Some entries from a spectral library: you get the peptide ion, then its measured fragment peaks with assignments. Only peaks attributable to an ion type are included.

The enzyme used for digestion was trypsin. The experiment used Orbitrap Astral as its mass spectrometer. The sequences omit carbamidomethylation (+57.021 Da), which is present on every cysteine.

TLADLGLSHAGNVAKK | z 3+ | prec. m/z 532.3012
129.102 ... 227 = y1-H2O
147.112 ... 41 = y1
187.144 ... 1000 = a2
215.139 ... 292 = b2
357.176 ... 59 = ADLG internal
371.226 ... 46 = LGLS internal
541.307 ... 103 = y11 2+
589.342 ... 53 = y12-NH3 2+
597.850 ... 209 = y12 2+
616.376 ... 41 = y6
655.363 ... 208 = y13 2+
687.414 ... 74 = y7
690.882 ... 587 = y14 2+
747.424 ... 57 = y15 2+
824.472 ... 69 = y8
911.505 ... 83 = y9
Confidence: almost certain, 99%

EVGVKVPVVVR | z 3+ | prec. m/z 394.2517
169.133 ... 90 = VP-CO internal
175.119 ... 193 = y1
197.128 ... 47 = VP internal
201.123 ... 303 = a2
211.108 ... 85 = b2-H2O
228.170 ... 70 = VK internal
229.118 ... 49 = b2
257.160 ... 54 = y2-NH3
274.187 ... 271 = y2
285.192 ... 422 = y5 2+
367.197 ... 76 = b4-H2O
373.255 ... 1000 = y3
384.261 ... 170 = VGVK internal
398.773 ... 51 = y7 2+
472.324 ... 252 = y4
476.817 ... 70 = y9 2+
477.321 ... 84 = y9 2+ 13C
495.292 ... 109 = b5-H2O
569.376 ... 840 = y5
594.360 ... 744 = b6-H2O
668.444 ... 161 = y6
691.412 ... 60 = b7-H2O
790.483 ... 48 = b8-H2O
Confidence: almost certain, 99%

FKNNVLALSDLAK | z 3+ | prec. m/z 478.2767
120.081 ... 748 = imm(F)
129.102 ... 449 = y1-H2O
147.113 ... 218 = y1
157.133 ... 292 = LA-CO internal
185.128 ... 354 = LA internal
201.123 ... 350 = y2-NH3
218.150 ... 326 = y2
229.117 ... 327 = DL internal
302.165 ... 170 = b5 2+
316.150 ... 373 = LSD internal
328.161 ... 302 = NNV internal
331.234 ... 272 = y3
387.187 ... 271 = ALSD internal
446.260 ... 234 = y4
504.256 ... 294 = b4
533.292 ... 716 = y5
586.296 ... 220 = b5-NH3
603.322 ... 444 = b5
646.378 ... 424 = y6
717.413 ... 1000 = y7
830.498 ... 243 = y8
Confidence: almost certain, 99%